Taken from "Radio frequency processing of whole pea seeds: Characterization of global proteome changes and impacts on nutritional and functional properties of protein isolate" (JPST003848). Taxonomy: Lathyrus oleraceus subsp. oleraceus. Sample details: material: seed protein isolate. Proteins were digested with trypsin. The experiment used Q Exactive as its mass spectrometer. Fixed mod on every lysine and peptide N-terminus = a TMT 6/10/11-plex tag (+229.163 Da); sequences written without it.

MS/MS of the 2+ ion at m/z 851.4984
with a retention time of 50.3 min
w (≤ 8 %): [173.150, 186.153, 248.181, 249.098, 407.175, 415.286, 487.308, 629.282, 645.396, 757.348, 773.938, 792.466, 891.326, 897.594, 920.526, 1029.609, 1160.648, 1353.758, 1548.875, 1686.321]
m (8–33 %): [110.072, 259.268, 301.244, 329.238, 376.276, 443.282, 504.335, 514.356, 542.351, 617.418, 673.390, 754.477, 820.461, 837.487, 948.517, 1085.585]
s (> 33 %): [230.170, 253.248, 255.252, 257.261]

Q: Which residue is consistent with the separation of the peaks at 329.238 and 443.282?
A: The residue mass of asparagine (N) is 114.043, which matches the gap of 114.044.

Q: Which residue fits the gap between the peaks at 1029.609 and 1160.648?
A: Peak-to-peak difference 131.039; matches methionine (M), residue mass 131.040.

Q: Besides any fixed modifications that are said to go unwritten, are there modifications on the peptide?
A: No, none to report.

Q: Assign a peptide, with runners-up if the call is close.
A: VNVMFQHIQK
Confidence: confident

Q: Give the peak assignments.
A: 110.072 = Imm-H | 230.170 = cleaved tag | 301.244 = a1 | 329.238 = b1 | 376.276 = y1 | 407.175 = int. MFQ | 415.286 = a2 | 443.282 = b2 | 487.308 = y2-NH3 | 504.335 = y2 | 514.356 = a3 | 542.351 = b3 | 617.418 = y3 | 645.396 = a4 | 673.390 = b4 | 754.477 = y4 | 792.466 = a5 | 820.461 = b5 | 920.526 = a6 | 948.517 = b6 | 1029.609 = y6 | 1085.585 = b7 | 1160.648 = y7

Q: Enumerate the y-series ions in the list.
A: y1, y2, y3, y4, y6 and y7.

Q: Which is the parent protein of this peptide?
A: Pyruvate decarboxylase 2 (PDC2, P51851, Pisum sativum), residues 209 to 218; it is shared, with other genes numbering 5.

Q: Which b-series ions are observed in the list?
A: b1, b2, b3, b4, b5, b6 and b7.